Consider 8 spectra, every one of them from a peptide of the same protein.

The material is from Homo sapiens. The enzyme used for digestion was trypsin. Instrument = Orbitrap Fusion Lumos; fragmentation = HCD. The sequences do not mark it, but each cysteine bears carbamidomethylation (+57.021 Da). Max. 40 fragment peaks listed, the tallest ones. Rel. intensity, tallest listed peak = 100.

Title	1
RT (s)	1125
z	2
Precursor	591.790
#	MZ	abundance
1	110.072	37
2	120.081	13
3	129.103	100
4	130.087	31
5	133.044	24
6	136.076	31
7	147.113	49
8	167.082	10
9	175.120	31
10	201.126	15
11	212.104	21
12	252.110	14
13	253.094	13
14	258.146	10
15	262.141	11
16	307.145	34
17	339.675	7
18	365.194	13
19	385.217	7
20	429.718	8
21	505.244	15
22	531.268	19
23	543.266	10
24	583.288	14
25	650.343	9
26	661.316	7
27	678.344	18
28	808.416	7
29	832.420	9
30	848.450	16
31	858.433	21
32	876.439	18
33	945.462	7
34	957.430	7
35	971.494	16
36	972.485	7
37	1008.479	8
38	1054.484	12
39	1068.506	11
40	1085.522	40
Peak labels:
147.113: y1
307.145: y2
505.244: y4
808.416: y6
1085.522: y8
543.266: y8(2+)
212.104: b2
531.268: b4
678.344: b5
339.675: b5(2+)
876.439: b7
129.103: y1-18
130.087: y1-17
1068.506: y8-17
661.316: b5-17
858.433: b7-18
429.718: b7-18(2+)
650.343: a5
848.450: a7
120.081: Imm-F
133.044: Imm-C(cam)
136.076: Imm-Y
Putative peptide: PNYRFPTCK [90%]

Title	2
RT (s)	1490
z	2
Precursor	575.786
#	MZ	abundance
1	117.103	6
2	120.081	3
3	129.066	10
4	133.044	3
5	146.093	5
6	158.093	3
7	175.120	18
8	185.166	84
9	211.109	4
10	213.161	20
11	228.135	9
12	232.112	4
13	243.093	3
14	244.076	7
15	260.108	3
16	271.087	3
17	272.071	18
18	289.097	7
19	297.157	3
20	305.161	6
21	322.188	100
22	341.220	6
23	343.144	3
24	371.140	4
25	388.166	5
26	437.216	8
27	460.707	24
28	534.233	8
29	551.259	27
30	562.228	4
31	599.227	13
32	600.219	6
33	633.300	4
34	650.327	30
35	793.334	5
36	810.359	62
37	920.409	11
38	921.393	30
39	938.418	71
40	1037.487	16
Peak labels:
175.120: y1
322.188: y2
437.216: y3
551.259: y4
650.327: y5
810.359: y6
938.418: y7
1037.487: y8
213.161: b2
341.220: b3
158.093: y1-17
305.161: y2-17
534.233: y4-17
633.300: y5-17
793.334: y6-17
920.409: y7-18
921.393: y7-17
460.707: y7-18(2+)
185.166: a2
228.135: int. VQ
232.112: int. CV-28
260.108: int. CV
289.097: int. QC
388.166: int. VQC
120.081: Imm-F
133.044: Imm-C(cam)
Putative peptide: IVQCVNDFR [90%]

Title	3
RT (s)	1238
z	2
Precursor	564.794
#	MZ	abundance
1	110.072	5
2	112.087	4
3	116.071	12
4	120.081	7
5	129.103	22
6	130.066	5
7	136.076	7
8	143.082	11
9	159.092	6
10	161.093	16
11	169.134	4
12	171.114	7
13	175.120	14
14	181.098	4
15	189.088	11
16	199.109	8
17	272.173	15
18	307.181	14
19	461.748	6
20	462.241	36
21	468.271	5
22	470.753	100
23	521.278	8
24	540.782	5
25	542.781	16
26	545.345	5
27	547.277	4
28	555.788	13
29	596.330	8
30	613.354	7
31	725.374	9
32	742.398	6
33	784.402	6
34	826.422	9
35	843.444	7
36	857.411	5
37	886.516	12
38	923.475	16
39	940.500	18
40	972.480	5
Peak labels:
175.120: y1
272.173: y2
613.354: y5
307.181: y5(2+)
742.398: y6
843.444: y7
940.500: y8
470.753: y8(2+)
521.278: y9(2+)
189.088: b2
857.411: b8
468.271: y4-17
596.330: y5-17
725.374: y6-17
826.422: y7-17
923.475: y8-17
461.748: y8-18(2+)
462.241: y8-17(2+)
161.093: a2
555.788: p-18(2+)
171.114: int. TP-28
181.098: int. TP-18
199.109: int. TP
112.087: Imm-R-17
Putative peptide: STPTEQGRPR [99%]

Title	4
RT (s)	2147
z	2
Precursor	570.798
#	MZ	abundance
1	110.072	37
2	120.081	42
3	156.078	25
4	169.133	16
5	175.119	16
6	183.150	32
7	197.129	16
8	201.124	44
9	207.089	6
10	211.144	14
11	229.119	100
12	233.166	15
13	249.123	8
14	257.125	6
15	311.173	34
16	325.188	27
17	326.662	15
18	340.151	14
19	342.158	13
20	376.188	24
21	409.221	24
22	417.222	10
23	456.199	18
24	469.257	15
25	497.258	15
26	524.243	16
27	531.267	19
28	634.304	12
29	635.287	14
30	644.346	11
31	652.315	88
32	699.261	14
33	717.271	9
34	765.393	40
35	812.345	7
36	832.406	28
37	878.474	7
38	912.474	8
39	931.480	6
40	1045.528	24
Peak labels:
156.078: y1
342.158: y2
456.199: y3
652.315: y5
326.662: y5(2+)
765.393: y6
912.474: y7
229.119: b2
376.188: b3
635.287: y5-17
201.124: a2
169.133: int. PV-28
183.150: int. LP-28
197.129: int. PV
211.144: int. LP
311.173: int. PVN
110.072: Imm-H
120.081: Imm-F
Putative peptide: VEFLPVNWH [99%]

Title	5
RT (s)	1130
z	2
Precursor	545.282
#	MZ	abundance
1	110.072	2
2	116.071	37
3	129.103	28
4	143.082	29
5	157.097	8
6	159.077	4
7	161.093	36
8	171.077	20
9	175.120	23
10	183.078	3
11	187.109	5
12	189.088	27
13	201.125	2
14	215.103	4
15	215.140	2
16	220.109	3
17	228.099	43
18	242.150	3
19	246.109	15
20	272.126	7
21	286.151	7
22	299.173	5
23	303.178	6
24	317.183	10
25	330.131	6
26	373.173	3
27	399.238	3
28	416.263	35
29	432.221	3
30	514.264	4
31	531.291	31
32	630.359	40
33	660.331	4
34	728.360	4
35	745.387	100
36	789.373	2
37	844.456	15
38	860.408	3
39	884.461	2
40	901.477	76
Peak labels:
175.120: y1
303.178: y2
416.263: y3
531.291: y4
630.359: y5
745.387: y6
844.456: y7
901.477: y8
189.088: b2
246.109: b3
286.151: y2-17
399.238: y3-17
514.264: y4-17
728.360: y6-17
171.077: b2-18
228.099: b3-18
161.093: a2
129.103: int. GV-28
157.097: int. GV
159.077: int. TG
187.109: int. VD-28
215.103: int. VD
242.150: int. LQ
272.126: int. GVD
330.131: int. DVD
373.173: int. TGVD
Putative peptide: STGVDVDLQR [99%]

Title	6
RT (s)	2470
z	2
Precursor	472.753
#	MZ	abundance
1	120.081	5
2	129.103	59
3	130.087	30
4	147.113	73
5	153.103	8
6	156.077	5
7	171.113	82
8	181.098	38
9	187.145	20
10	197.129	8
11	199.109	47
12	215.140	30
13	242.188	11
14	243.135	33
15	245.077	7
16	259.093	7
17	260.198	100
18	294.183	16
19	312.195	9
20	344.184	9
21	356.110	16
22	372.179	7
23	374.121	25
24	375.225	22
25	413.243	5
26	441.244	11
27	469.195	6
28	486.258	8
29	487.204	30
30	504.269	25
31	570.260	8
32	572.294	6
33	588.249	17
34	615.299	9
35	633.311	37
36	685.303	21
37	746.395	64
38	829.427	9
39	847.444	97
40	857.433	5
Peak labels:
147.113: y1
260.198: y2
375.225: y3
504.269: y4
633.311: y5
746.395: y6
847.444: y7
199.109: b2
312.195: b3
685.303: b6
129.103: y1-18
130.087: y1-17
242.188: y2-18
486.258: y4-18
615.299: y5-18
829.427: y7-18
181.098: b2-18
294.183: b3-18
171.113: a2
187.145: int. TL-28
197.129: int. TL-18
215.140: int. TL
243.135: int. LE
245.077: int. ED
259.093: int. EE
344.184: int. TLE
356.110: int. EED-18
372.179: int. LEE
374.121: int. EED
487.204: int. LEED
Putative peptide: PTLEEDLK [99%]

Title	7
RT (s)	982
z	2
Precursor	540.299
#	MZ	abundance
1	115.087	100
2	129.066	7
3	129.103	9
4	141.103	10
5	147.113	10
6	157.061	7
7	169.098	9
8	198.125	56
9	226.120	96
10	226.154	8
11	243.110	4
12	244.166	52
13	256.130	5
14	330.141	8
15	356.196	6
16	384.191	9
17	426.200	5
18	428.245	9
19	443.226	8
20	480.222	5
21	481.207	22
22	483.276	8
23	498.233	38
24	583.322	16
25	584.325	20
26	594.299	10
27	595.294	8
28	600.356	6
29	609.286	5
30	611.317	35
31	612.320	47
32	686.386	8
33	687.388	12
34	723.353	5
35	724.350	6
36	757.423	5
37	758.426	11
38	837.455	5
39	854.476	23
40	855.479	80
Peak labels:
147.113: y1
244.166: y2
686.386: y7
757.423: y8
854.476: y9
226.120: b2
129.103: y1-18
226.154: y2-18
837.455: y9-17
198.125: a2
243.110: int. GAN
256.130: int. PAS
330.141: int. SGAN
356.196: int. GANI
384.191: int. QPAS
498.233: int. PASGAN
Putative peptide: PQPASGANIPK [99%]

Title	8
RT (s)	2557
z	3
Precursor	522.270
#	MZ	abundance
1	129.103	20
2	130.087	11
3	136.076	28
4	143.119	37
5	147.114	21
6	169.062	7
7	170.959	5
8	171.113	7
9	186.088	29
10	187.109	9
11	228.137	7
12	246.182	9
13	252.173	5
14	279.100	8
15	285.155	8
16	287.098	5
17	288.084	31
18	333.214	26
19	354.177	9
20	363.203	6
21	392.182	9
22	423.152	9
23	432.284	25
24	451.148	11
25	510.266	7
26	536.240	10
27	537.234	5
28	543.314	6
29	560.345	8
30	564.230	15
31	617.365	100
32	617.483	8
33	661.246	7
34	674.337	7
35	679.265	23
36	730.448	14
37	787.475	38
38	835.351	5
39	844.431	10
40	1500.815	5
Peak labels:
147.114: y1
246.182: y2
333.214: y3
432.284: y4
560.345: y5
617.365: y6
730.448: y7
787.475: y8
288.084: b3
451.148: b4
564.230: b5
679.265: b6
835.351: b8
129.103: y1-18
130.087: y1-17
543.314: y5-17
661.246: b6-18
423.152: a4
536.240: a5
143.119: int. GI-28
171.113: int. GI
186.088: int. GQ
187.109: int. VS
228.137: int. QV
279.100: int. DY
285.155: int. GQV
392.182: int. DYL
136.076: Imm-Y
Putative peptide: N[Deamidated]GDYLDVGIGQVSVK [98%]

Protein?
Triacylglycerol hydrolase DDHD2 (DDHD2, O94830).

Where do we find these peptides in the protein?
STPTEQGRPR (183-192), IVQCVNDFR (234-242), VEFLPVNWH (265-273), STGVDVDLQR (278-287), PTLEEDLK (388-395), PQPASGANIPK (455-465), NGDYLDVGIGQVSVK (477-491), PNYRFPTCK (523-531).

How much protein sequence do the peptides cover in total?
The peptides include 81 of the 711 residues of the protein (11%).